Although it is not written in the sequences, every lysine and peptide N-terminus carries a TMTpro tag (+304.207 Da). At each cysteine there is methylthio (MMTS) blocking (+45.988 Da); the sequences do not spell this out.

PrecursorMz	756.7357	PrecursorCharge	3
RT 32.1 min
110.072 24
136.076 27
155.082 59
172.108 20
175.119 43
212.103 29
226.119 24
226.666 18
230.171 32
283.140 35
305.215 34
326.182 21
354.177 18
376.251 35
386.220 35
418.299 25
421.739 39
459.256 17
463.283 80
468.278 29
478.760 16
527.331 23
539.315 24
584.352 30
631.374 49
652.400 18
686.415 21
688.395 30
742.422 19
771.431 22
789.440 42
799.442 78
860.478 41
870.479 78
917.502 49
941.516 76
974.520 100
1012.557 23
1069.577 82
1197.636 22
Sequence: ASPAGTAGGPGAGAAAGGTGPLAAR, high, 99%
Modifications: only the fixed ones; Formula: C89[13C]7H159N29[15N]2O32; Mass error: -4.0 ppm; Cleavages seen: 18 of 24; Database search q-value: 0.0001; Protein's organism: Homo sapiens; Observed mass: 2267.185 Da
Fragment ions: 175.12 y1; 527.33 y5; 584.35 y6; 742.42 y8; 799.44 y9; 870.48 y10; 941.52 y11; 1012.56 y12; 1069.58 y13; 1197.64 y15; 376.25 b1; 463.28 b2; 631.37 b4; 688.40 b5; 789.44 b6; 860.48 b7; 917.50 b8; 974.52 b9; 771.43 b6-H2O; 155.08 int(GP); 212.10 int(GGP); 226.12 int(PAG); 283.14 int(AGGP); 354.18 int(PGAGA); 305.22 intact tag

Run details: Derived from Homo sapiens. Experimental condition: strain: LNCaP; material: nuclear lysate. The proteins were cleaved with trypsin. Precursors were fragmented using HCD; instrument: Orbitrap Exploris 480.